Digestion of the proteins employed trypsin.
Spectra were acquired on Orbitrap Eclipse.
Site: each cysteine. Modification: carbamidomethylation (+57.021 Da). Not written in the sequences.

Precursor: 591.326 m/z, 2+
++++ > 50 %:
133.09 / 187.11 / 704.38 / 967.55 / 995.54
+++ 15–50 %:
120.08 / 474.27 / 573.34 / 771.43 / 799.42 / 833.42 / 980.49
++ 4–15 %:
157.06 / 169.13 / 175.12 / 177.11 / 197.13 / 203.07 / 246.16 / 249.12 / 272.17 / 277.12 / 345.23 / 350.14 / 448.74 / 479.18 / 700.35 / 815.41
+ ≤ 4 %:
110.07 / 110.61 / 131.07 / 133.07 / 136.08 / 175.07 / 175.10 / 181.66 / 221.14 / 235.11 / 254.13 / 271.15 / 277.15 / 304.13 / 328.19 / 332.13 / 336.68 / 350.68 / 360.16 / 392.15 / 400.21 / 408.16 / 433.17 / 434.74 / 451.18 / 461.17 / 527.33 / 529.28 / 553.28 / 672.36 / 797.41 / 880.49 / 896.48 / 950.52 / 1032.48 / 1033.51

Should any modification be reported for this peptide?
No reportable modification.

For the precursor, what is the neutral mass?
M = (m/z − 1.00728) × 2 = 1180.637 Da.

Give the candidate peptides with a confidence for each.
{"NRPGAGFVPVPA": "99%"}

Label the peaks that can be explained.
- 187.11: y2
- 967.55: a10
- 995.54: b10
- 799.42: b8
- 120.08: immonium F
- 771.43: a8
- 700.35: b7
- 448.74: b9++
- 672.36: a7
- 350.68: b7++
- 896.48: b9
- 400.21: b8++
- 529.28: internal-PGAGFV
- 254.13: b2-NH3
- 271.15: b2
- 553.28: b6
Probably mixed in: SDFEMVEVAR, 2+, precursor 591.78. Ions: y1 175.12, b2 203.07, y2 246.16, y3 345.23, b3 350.14, y4 474.27, b4 479.18, y5 573.34, y6 704.38, y7 833.42, y8 980.49